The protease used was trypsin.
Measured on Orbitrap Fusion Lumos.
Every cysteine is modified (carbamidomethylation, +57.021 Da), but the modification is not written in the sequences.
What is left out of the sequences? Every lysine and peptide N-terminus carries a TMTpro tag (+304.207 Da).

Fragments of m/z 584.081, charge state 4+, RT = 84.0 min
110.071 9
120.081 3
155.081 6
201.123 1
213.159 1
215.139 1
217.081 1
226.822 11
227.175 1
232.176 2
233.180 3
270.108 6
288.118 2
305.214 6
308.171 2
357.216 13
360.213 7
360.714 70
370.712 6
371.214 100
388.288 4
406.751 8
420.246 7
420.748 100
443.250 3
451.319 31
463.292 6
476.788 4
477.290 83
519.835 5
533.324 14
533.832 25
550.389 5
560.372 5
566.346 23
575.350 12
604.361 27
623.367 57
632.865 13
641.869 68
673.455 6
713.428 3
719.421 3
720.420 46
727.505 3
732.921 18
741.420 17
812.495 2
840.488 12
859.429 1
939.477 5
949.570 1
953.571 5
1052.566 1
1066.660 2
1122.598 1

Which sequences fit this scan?
LDAHVLITDLSMPGDK
Confidence in the match: 99%

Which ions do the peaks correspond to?
m/z 110.071: imm(H)
m/z 155.081: PG internal
m/z 201.123: LS internal
m/z 213.159: VL internal
m/z 215.139: IT internal
m/z 217.081: TD internal
m/z 227.175: LI internal
m/z 270.108: PGD internal
m/z 305.214: cleaved tag
m/z 308.171: AHV internal
m/z 360.714: y4^2
m/z 371.214: b4^2
m/z 420.748: b5^2
m/z 443.250: LITD internal
m/z 451.319: y1
m/z 477.290: b6^2
m/z 533.324: b2
m/z 533.832: b7^2
m/z 566.346: y2
m/z 575.350: b8-18^2
m/z 604.361: b3
m/z 623.367: y3
m/z 632.865: b9-18^2
m/z 641.869: b9^2
m/z 713.428: a4
m/z 720.420: y4
m/z 732.921: b11-18^2
m/z 741.420: b4
m/z 812.495: a5
m/z 840.488: b5
m/z 953.571: b6
m/z 1066.660: b7

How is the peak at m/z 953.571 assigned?
mz=953.571; ion=b6; description=the first 6 residues (LDAHVL), charge 1+